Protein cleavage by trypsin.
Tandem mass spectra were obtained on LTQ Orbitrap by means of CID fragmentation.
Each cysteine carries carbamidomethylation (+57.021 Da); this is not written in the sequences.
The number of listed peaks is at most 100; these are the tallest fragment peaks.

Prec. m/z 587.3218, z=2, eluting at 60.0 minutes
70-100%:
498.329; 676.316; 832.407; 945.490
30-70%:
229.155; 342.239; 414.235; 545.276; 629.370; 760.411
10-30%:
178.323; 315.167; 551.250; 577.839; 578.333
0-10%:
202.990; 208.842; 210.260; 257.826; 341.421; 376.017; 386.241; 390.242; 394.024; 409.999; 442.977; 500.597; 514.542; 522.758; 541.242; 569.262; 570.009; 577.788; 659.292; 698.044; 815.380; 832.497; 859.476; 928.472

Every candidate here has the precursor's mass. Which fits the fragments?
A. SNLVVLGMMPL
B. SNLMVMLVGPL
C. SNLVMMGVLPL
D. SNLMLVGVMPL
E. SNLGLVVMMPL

Candidate C. Tally of matched b and y ions: 6 for A, 8 for B, 12 for C, 4 for D and 4 for E.

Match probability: 99%
Annotation:
| m/z | ion |
|---|---|
| 229.155 | y2+ |
| 342.239 | y3+ |
| 498.329 | y5+ |
| 629.370 | y6+ |
| 760.411 | y7+ |
| 859.476 | y8+ |
| 315.167 | b3+ |
| 414.235 | b4+ |
| 545.276 | b5+ |
| 676.316 | b6+ |
| 832.407 | b8+ |
| 945.490 | b9+ |
| 659.292 | b6-NH3+ |
| 815.380 | b8-NH3+ |
| 928.472 | b9-NH3+ |
| 386.241 | a4+ |